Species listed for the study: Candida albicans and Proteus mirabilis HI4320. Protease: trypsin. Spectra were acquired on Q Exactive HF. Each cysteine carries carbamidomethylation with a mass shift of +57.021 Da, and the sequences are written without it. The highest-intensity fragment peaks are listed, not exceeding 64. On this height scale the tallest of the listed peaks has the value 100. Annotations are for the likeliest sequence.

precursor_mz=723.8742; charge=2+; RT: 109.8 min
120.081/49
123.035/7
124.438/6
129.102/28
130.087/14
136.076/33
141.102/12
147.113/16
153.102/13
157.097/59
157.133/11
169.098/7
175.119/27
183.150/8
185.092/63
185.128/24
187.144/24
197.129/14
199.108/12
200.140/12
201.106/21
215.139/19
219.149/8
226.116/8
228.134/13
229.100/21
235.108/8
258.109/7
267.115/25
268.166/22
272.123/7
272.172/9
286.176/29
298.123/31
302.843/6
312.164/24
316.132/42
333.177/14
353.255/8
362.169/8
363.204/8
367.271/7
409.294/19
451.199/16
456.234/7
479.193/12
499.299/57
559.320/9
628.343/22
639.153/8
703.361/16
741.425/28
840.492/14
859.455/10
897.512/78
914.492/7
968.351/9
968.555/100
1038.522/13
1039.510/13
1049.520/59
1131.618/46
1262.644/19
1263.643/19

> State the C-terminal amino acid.
Residue: arginine (R).

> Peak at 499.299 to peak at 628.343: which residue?
With a residue mass of 129.043, glutamate (E) matches the gap of 129.044.

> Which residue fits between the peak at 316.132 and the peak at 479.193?
Delta = 163.061; match: tyrosine (Y) (residue mass 163.063).

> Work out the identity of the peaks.
Y immonium 136.076
a2 157.097
y1 175.119
b2 185.092
int. PM-CO 201.106
int. AGV 228.134
int. PM 229.100
int. YA 235.108
int. IGP 268.166
y2 272.172
b3-H2O 298.123
y3-NH3 312.164
b3 316.132
a4 451.199
b4 479.193
y5 499.299
y6 628.343
y7 741.425
y8 840.492
y9 897.512
y10 968.555
y11 1131.618
y12 1262.644
y12 iso1 1263.643

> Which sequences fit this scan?
SPMYAGVIEGIGPR
Confidence: 0.99

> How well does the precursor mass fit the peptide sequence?
Theoretical m/z = 723.8741, thus error = +0.1 ppm.